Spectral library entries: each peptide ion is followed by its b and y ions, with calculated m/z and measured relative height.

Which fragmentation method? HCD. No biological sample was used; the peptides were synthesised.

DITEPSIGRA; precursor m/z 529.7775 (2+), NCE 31
229.118 21 <b2>
300.677 26 <y6++>
303.178 5 <y3>
330.166 12 <b3>
415.722 3 <y8++>
416.262 1 <y4>
459.209 2 <b4>
503.294 5 <y5>
600.346 100 <y6>
729.389 12 <y7>
830.437 33 <y8>

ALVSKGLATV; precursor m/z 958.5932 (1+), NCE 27
185.128 8 <b2>
284.197 14 <b3>
371.229 21 <b4>
499.324 19 <b5>
556.345 37 <b6>
588.372 30 <y6>
669.429 80 <b7>
675.404 39 <y7>
740.466 100 <b8>
774.472 12 <y8>
841.514 59 <b9>
887.556 2 <y9>

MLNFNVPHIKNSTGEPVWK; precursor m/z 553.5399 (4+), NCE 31
147.113 12 <y1>
245.132 24 <b2>
265.160 8 <y4++>
333.192 31 <y2>
358.192 1 <y6++>
359.175 5 <b3>
432.261 1 <y3>
498.268 9 <y13+++>
506.243 1 <b4>
529.313 37 <y4>
573.301 9 <y10++>
618.328 7 <y16+++>
620.286 1 <b5>
629.843 5 <y11++>
656.343 4 <y17+++>
694.037 4 <y18+++>
698.373 12 <y12++>
715.377 21 <y6>
719.354 1 <b6>
746.899 100 <y13++>
796.433 12 <y14++>
816.425 9 <y7>
853.455 31 <y15++>
903.457 9 <y8>
926.989 15 <y16++>
984.010 6 <y17++>
1017.500 11 <y9>
1145.595 9 <y10>
1258.679 5 <y11>

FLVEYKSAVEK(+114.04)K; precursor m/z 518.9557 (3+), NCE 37
147.113 12 <y1>
261.160 48 <b2>
360.228 2 <b3>
389.251 58 <y2>
452.267 19 <y7++>
489.271 2 <b4>
518.293 33 <y3>
533.798 23 <y8++>
598.320 12 <y9++>
617.362 28 <y4>
647.854 27 <y10++>
688.399 31 <y5>
704.396 5 <y11++>
775.431 100 <y6>
903.526 29 <y7>
938.498 2 <b8>
1066.589 17 <y8>
1195.632 7 <y9>

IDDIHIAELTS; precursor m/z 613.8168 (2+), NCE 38
106.050 31 <y1>
207.098 62 <y2>
229.118 13 <b2>
344.145 24 <b3>
354.190 2 <b6++>
389.708 2 <b7++>
454.230 2 <b8++>
457.229 4 <b4>
561.295 4 <b10++>
594.288 100 <b5>
707.372 52 <b6>
770.404 4 <y7>
778.409 35 <b7>
907.452 75 <b8>
1020.536 11 <b9>